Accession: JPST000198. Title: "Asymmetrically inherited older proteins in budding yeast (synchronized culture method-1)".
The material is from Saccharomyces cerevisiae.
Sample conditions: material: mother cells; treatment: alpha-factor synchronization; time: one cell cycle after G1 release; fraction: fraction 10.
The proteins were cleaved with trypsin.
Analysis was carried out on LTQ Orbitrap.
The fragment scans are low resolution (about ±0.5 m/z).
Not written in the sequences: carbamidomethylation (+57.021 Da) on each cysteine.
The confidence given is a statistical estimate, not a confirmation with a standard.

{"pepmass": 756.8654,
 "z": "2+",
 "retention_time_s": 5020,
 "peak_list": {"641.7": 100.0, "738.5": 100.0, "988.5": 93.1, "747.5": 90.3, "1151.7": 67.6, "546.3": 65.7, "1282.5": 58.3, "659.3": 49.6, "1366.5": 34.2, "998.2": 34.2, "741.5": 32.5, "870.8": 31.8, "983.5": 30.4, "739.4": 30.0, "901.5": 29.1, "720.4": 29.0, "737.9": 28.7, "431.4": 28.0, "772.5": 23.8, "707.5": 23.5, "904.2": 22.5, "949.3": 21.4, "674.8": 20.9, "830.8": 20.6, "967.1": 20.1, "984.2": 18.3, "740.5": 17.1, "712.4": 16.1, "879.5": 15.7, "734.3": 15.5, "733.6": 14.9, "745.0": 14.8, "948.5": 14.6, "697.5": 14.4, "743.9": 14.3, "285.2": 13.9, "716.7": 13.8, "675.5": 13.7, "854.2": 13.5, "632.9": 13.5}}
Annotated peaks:
* 431.4 = y3
* 546.3 = y4
* 632.9 = y10-H2O(2+)
* 641.7 = y10(2+)
* 659.3 = y5
* 707.5 = y11(2+)
* 741.5 = b6
* 747.5 = precursor-H2O(2+)
* 772.5 = y6
* 854.2 = b7
* 901.5 = y7
* 988.5 = y8
* 1151.7 = y9
* 1282.5 = y10
* 1366.5 = b11
Candidates: {"VMMYSEILDFHK": "99%"}
PTMs: none
Molecular formula: C69H105N15O19S2
Theoretical neutral mass: 1511.7153 Da
Error: +0.7 ppm
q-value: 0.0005
From protein: Mitogen-activated protein kinase HOG1 (HOG1, P32485)
Position in protein: 334-345
Residues the ladder does not order: F10-H11